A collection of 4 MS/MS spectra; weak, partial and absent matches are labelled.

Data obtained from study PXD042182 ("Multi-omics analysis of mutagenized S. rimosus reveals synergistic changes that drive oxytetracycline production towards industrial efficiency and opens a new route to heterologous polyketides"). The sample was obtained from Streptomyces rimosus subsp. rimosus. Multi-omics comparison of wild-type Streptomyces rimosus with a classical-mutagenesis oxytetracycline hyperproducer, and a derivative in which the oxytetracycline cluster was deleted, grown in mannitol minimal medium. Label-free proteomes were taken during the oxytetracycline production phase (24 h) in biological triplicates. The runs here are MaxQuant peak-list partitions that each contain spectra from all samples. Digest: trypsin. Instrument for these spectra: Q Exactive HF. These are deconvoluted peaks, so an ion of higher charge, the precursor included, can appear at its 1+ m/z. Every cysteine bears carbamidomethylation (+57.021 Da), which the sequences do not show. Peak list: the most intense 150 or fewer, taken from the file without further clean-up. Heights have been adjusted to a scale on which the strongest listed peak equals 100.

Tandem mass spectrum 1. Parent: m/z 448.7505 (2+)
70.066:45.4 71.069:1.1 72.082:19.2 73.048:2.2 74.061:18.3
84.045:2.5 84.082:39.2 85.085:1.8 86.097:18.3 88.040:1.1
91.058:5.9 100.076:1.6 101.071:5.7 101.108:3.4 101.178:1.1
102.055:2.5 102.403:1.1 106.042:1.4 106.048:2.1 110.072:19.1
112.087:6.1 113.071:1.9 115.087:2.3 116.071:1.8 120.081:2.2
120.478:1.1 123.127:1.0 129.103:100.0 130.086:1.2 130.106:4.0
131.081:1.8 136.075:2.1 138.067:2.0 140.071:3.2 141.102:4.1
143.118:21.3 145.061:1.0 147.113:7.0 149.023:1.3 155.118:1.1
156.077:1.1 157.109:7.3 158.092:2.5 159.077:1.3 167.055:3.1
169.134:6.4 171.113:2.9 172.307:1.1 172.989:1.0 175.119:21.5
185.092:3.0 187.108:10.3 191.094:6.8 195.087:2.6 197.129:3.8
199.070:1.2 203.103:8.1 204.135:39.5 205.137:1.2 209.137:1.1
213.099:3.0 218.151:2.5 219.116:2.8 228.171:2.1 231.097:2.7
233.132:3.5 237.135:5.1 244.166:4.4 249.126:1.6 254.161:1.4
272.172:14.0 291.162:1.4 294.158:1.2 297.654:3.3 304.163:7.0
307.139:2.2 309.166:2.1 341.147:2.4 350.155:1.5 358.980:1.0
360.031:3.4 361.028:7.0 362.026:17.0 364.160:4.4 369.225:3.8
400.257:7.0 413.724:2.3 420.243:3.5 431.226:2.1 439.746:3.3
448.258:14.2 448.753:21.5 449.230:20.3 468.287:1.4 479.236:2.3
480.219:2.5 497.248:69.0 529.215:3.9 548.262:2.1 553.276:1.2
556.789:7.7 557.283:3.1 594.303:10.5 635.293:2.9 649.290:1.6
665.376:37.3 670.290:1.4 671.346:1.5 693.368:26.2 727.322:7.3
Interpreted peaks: no ion series assigned
Candidates: no reliable match

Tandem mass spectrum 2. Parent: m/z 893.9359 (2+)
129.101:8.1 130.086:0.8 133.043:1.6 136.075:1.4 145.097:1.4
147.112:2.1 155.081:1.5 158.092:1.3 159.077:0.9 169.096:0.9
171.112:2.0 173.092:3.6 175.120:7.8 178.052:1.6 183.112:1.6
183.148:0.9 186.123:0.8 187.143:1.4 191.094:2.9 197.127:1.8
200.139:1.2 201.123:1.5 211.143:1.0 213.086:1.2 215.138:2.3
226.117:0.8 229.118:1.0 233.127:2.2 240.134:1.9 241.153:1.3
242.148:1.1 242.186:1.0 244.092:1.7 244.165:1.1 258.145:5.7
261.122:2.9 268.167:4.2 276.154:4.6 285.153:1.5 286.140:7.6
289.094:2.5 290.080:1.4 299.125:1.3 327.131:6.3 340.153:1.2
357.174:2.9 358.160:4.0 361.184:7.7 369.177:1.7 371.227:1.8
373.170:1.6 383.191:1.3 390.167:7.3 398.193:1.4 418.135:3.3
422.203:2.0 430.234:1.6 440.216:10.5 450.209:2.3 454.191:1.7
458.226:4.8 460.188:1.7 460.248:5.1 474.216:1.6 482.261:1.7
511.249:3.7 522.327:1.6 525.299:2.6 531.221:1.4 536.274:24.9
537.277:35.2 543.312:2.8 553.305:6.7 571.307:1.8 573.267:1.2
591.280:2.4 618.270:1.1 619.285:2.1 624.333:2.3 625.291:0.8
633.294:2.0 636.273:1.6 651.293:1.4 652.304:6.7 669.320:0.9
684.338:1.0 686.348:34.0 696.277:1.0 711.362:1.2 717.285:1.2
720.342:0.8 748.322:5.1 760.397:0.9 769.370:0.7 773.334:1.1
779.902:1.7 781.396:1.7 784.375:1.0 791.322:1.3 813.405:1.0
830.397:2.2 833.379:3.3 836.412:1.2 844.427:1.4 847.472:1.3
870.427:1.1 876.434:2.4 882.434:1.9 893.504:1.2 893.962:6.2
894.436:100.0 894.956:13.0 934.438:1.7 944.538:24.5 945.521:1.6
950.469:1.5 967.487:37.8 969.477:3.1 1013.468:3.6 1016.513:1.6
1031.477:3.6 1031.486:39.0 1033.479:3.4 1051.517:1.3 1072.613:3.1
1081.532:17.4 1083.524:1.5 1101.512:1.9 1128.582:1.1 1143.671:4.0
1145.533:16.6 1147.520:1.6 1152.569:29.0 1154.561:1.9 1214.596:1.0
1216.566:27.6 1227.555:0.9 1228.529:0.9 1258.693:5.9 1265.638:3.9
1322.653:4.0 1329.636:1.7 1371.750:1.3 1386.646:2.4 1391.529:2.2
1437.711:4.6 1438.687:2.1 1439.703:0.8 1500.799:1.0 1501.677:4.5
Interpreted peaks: no ion series assigned
Candidates: not identified

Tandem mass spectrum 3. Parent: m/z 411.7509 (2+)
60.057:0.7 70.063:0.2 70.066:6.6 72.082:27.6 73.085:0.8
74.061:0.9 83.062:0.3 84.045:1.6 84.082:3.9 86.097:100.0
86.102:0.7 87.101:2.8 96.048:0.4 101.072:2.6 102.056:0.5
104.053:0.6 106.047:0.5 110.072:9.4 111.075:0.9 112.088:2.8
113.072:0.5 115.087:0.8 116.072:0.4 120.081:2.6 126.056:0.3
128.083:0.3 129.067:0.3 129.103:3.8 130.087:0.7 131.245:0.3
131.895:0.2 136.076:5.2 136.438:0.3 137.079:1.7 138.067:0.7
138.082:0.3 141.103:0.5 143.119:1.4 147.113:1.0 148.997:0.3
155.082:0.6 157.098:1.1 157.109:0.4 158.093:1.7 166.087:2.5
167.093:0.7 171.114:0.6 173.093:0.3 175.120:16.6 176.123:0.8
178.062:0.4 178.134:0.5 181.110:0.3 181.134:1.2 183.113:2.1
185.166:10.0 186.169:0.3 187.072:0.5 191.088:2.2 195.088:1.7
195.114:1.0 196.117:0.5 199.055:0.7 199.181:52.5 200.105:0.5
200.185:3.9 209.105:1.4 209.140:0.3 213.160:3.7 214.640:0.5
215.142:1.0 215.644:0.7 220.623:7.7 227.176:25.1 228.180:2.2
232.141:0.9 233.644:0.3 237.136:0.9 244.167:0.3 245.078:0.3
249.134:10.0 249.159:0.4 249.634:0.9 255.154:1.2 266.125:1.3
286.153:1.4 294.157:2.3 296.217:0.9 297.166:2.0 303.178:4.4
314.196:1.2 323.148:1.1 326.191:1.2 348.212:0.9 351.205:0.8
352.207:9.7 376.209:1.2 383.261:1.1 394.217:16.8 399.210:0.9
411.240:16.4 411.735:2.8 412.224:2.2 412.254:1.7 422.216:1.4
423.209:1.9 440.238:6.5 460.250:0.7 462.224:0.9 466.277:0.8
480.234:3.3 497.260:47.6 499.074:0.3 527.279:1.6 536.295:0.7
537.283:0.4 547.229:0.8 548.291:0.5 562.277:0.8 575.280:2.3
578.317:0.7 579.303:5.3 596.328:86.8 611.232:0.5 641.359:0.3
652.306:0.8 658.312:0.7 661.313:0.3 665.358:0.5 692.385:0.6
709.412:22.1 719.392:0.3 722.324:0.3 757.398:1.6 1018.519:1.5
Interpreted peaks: 175.120 is y1, 303.178 is y2, 440.238 is y3, 497.260 is y4, 249.134 is y4++, 596.328 is y5, 709.412 is y6, 227.176 is b2, 157.109 is y1-H2O, 158.093 is y1-NH3, 286.153 is y2-NH3, 423.209 is y3-NH3, 480.234 is y4-NH3, 579.303 is y5-NH3, 692.385 is y6-NH3, 199.181 is a2, 129.103 is internal VG-CO, 157.098 is internal VG, 167.093 is internal GH-CO, 185.166 is internal LV-CO, 195.088 is internal GH, 213.160 is internal LV, 266.125 is internal HQ, 294.157 is internal VGH, 323.148 is internal GHQ, 422.216 is internal VGHQ, 72.082 is imm. V, 84.045 is imm. Q-NH3, 86.097 is imm. L/I, 101.072 is imm. Q, 110.072 is imm. H, 112.088 is imm. R-NH3, 73.085 is imm. V isotope, 87.101 is imm. L/I isotope, 111.075 is imm. H isotope, 176.123 is y1 isotope, 186.169 is internal LV-CO isotope, 200.185 is a2 isotope, 228.180 is b2 isotope, 249.634 is y4++ isotope
Candidates: {"LLVGHQR": "very strong, 98%"}

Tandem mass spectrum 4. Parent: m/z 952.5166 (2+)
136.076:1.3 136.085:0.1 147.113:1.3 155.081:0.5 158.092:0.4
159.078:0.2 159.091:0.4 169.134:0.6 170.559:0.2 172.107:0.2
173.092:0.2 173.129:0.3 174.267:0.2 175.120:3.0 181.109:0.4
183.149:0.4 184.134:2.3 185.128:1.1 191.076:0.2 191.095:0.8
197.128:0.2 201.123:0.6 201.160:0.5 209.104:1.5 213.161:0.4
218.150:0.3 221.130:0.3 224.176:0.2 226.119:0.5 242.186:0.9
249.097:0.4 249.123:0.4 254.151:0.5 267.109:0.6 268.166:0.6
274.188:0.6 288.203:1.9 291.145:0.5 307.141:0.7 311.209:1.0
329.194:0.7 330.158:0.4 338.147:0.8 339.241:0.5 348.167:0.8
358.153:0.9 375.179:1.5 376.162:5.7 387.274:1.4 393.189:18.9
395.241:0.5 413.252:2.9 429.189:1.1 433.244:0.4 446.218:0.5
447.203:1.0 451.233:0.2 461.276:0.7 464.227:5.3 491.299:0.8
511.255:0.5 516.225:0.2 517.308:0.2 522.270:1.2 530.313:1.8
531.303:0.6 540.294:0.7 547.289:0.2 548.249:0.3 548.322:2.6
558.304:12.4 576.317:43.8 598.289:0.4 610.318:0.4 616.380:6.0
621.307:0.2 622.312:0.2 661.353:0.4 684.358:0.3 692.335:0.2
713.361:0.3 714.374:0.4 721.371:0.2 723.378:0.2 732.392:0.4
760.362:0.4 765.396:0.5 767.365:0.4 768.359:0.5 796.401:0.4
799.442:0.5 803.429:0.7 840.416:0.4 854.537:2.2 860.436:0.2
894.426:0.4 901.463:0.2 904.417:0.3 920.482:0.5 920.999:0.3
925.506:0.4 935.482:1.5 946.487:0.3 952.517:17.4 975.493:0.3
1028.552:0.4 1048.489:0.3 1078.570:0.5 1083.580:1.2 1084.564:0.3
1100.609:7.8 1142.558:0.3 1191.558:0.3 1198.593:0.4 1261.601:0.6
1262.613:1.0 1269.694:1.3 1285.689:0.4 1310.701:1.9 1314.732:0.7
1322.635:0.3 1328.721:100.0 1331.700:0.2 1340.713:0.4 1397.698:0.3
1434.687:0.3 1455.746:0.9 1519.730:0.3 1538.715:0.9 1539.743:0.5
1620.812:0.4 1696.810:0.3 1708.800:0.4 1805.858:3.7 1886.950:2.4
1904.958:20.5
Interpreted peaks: no ion series assigned
Candidates: unassigned